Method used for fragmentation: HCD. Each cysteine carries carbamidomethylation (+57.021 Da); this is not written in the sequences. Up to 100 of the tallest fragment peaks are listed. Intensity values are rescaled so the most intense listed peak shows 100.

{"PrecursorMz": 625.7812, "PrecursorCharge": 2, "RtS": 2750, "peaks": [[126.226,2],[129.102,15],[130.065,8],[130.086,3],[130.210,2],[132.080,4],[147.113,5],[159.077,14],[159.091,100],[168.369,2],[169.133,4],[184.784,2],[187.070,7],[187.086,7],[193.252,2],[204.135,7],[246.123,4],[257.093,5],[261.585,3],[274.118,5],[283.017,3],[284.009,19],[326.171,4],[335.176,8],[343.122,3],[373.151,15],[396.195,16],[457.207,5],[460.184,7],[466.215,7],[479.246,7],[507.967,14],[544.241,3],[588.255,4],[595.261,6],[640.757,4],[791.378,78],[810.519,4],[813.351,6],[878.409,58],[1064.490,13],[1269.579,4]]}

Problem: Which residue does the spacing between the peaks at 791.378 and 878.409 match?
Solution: The two peaks differ by 87.031; this matches serine (S), residue mass 87.032.

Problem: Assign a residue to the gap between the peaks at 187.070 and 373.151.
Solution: Gap 186.081: tryptophan (W), residue mass 186.079.

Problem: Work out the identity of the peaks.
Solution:
147.113,y1
204.135,y2
335.176,y3
466.215,y4
595.261,y5
791.378,y7
396.195,y7^2
878.409,y8
1064.490,y9
187.070,b2
373.151,b3
460.184,b4
129.102,y1-H2O
130.086,y1-NH3
159.077,a2
246.123,internal-WS-CO
274.118,internal-WS
326.171,internal-PVE
588.255,internal-PVEMM
159.091,W immonium

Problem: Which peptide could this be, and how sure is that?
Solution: DAWSPVEMMGK 99%

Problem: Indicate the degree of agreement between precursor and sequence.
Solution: Calc. m/z 625.7808, error +0.6 ppm.

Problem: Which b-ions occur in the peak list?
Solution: b2, b3 and b4.

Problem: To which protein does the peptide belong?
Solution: Regulator of chromosome condensation (RCC1, P18754), residues 384 to 394.